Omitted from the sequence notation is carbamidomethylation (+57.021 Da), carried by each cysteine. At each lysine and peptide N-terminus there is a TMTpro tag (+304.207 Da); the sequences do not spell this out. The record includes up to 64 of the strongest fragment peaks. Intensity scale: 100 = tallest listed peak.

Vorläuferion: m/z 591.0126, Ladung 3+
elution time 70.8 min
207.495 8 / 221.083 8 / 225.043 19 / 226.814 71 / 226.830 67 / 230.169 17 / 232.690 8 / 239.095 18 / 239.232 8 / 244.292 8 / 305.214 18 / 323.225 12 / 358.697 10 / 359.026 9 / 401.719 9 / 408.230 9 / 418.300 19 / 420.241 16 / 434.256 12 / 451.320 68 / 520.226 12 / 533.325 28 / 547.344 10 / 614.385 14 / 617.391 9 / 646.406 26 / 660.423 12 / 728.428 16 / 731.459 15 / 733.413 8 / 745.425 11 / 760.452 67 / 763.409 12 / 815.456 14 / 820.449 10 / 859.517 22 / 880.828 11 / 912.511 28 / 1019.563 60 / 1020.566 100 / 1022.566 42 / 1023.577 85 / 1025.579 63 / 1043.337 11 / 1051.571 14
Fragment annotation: intact tag 305.21, y4++ 408.23, b1 420.24, y1 451.32, b2 533.33, y2 614.39, b3 646.41, y3 728.43, b4 760.45, y4 815.46, b5 859.52, y5 912.51
Proposed peptide: DLLNVPSNYK, probability 99%
PTMs: only the fixed ones; Chemical formula: C68[13C]14H133N15[15N]4O23; Calculated mass: 1770.0173 Da; Mass error: -0.7 ppm; Backbone bonds with an ion: 9 of 9; Neutral mass: 1770.016 Da; Order not shown by the fragments: none

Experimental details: For digestion, trypsin was used. Spectra were acquired on Orbitrap Fusion Lumos.